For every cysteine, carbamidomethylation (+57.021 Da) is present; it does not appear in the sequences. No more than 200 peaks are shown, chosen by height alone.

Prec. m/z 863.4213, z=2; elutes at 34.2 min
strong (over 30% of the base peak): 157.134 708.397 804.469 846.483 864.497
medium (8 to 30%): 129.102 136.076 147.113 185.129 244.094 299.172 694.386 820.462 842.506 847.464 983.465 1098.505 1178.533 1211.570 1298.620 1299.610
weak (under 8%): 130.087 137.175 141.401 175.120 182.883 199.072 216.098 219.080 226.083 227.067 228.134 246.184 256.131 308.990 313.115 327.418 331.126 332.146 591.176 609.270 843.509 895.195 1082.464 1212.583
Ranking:
* ALNESLDSSDREYVK (firm)
Mods: none
Error: +3.7 ppm
Backbone bonds with an ion: 9 of 14
Ions assigned: y1-H2O = 129.102, y1-NH3 = 130.087, imm Y = 136.076, y1 = 147.113, a2 = 157.134, b2 = 185.129, internal-NE-CO = 216.098, internal-NE-H2O = 226.083, internal-LN = 228.134, internal-NE = 244.094, y2 = 246.184, b3 = 299.172, internal-NES-H2O = 313.115, internal-NES = 331.126, y5 = 694.386, y8 = 983.465, y9 = 1098.505, y10 = 1211.570, y10 M+1 = 1212.583, y11 = 1298.620

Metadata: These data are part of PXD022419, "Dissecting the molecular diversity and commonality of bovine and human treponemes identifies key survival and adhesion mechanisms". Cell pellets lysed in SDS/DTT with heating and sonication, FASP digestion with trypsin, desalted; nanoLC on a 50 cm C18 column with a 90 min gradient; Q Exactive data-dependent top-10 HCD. Proteolysis was carried out with trypsin. Data acquired on Q Exactive.